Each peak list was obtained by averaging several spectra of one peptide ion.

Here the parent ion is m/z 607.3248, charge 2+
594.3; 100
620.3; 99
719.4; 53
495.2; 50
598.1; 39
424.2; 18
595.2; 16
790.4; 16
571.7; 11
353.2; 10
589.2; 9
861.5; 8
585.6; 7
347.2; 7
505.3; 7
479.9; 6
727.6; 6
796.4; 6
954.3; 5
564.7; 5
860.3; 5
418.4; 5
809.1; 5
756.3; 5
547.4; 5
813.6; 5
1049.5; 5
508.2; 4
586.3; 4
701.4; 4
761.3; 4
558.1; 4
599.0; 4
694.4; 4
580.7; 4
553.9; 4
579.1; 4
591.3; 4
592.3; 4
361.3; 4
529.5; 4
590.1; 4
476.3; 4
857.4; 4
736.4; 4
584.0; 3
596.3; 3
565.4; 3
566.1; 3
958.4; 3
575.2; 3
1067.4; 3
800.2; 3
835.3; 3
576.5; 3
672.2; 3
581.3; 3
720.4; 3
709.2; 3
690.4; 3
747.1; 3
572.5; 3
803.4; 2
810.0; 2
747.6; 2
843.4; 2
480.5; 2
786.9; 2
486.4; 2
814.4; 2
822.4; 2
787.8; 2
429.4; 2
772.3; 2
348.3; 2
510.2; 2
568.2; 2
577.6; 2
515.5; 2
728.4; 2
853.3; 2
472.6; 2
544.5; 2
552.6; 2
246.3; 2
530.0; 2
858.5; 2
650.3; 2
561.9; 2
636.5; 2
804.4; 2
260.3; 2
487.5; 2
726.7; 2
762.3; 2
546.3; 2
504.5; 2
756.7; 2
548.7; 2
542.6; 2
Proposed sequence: Q[-17.0265]LQAAVDSGTLK
Estimated probability: 99%
Modifications: cyclisation to pyroglutamate on Q1
Molecular formula: C52H88N14O19
Calculated mass: 1212.6350 Da
Bond coverage: 7 of 11
From protein: Uncharacterized protein C458.02c (SPAC458.02c, Q9P3W6)
Order not fixed by the main ion series: Q1-Q3, T10-K12
Ions assigned: 594.3: b(6) | 620.3: y(6) | 719.4: y(7) | 495.2: b(5) | 598.1: prec-18^2+ | 424.2: b(4) | 595.2: b(6) isotope | 790.4: y(8) | 353.2: b(3) | 861.5: y(9) | 505.3: y(5) | 796.4: b(8) | 418.4: y(4) | 1049.5: b(11)-18 | 701.4: y(7)-18 | 361.3: y(3) | 835.3: b(9)-18 | 720.4: y(7) isotope | 843.4: y(9)-18

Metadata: The biological material was derived from Schizosaccharomyces pombe. Fragmentation mode: CID. Fragment tolerance: 0.5 m/z.